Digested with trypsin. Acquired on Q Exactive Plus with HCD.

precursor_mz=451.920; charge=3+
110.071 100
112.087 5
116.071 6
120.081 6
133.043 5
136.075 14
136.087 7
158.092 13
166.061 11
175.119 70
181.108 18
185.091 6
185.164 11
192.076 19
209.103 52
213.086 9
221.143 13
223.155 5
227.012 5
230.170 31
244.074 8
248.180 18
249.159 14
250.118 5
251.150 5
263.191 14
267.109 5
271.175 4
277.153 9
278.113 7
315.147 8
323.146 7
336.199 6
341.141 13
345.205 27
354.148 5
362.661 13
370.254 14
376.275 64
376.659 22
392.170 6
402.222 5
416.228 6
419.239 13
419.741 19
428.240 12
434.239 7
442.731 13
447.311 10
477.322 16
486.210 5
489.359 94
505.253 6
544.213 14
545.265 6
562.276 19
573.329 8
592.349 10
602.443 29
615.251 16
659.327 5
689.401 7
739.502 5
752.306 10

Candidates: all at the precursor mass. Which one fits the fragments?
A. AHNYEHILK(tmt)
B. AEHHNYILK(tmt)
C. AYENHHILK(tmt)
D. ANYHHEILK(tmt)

Best fit: A
In terms of matched b and y ions, the counts are 12 for A, 5 for B, 8 for C and 6 for D.

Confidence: confident
Peak assignments:
y1: 376.275
y2: 489.359
y3: 602.443
y4: 739.502
y4 2+: 370.254
y7 2+: 573.329
y8 3+: 428.240
b2: 209.103
b3: 323.146
b4: 486.210
b5: 615.251
b6: 752.306
b6 2+: 376.659
a2: 181.108
internal-HI-CO: 223.155
internal-NY-CO: 250.118
internal-HI: 251.150
internal-EH: 267.109
internal-NY: 278.113
internal-HNYE: 544.213
imm H: 110.071
imm Y: 136.075
whole tag: 230.170